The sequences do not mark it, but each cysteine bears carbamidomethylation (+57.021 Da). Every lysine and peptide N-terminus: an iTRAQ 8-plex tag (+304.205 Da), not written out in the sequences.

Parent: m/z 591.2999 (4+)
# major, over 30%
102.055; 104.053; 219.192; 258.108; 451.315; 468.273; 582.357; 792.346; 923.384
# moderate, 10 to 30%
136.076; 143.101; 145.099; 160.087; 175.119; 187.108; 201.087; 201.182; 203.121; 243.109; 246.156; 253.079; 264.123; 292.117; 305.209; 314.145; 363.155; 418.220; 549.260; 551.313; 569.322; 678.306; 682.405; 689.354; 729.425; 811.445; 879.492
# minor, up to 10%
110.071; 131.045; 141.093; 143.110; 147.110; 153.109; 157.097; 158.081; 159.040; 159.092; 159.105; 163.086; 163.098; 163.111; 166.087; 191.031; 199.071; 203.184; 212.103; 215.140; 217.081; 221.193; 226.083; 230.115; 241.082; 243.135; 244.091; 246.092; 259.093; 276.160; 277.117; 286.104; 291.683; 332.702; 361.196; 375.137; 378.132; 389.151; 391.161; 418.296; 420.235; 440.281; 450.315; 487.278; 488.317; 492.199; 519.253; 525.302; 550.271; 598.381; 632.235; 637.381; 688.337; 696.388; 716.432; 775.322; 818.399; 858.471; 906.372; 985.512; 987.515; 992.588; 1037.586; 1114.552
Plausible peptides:
- YTLESSENFEEFMK	0.99
Mods: only the fixed ones; Chemical formula: C92[13C]14H160N22[15N]2O34S; Bond coverage: 11 of 13; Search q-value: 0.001; Species: Penaeus vannamei; Order not shown by the fragments: N8-F9
Peaks accounted for: 451.315 = y1+, 582.357 = y2+, 102.055 = imm. E, 468.273 = b1+, 104.053 = imm. M, 569.322 = b2+, 551.313 = b2-H2O+, 682.405 = b3+, 136.076 = imm. Y, 729.425 = y3+, 811.445 = b4+, 858.471 = y4+, 440.281 = a1+, 291.683 = y2++, 391.161 = int(ENF), 987.515 = y5+, 985.512 = b6+, 1114.552 = b7+

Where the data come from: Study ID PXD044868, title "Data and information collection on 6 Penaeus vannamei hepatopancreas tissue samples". Sample source (organism): Penaeus vannamei. Conditions of this sample: material: hepatopancreas; treatment: white spot syndrome virus infection; time: 12 h post infection. Peptides were generated by digestion with trypsin. Acquired on Q Exactive HF.